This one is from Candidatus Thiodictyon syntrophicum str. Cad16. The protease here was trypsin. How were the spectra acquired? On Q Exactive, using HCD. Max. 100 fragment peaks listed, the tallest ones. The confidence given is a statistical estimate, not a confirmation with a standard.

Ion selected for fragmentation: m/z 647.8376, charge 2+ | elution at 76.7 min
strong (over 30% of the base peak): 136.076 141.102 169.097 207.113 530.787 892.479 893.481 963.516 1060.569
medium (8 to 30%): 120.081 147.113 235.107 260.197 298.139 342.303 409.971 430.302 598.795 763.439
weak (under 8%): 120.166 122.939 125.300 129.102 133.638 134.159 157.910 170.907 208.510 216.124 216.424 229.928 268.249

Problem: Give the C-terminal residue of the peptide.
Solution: Lysine [K].

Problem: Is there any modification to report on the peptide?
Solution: No, there is none to report.

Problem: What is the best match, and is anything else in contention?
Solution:
  AYPAEDAFGLLK (prob. 99%)

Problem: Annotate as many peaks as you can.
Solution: imm. F (120.081); y1-H2O (129.102); imm. Y (136.076); int PA-CO (141.102); y1 (147.113); int PA (169.097); a2 (207.113); b2 (235.107); y2 (260.197); int PAE (298.139); y4 (430.302); y10++ (530.787); y7 (763.439); y8 (892.479); y8 iso1 (893.481); y9 (963.516); y10 (1060.569)

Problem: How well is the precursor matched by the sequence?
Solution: Error +0.1 ppm vs. calculated m/z 647.8375.

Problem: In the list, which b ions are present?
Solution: b2.

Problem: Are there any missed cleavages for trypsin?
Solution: No missed cleavages.

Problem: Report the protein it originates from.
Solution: Large ribosomal subunit protein uL1 (rplA, A0A2K8U4H4), residues 20 to 31.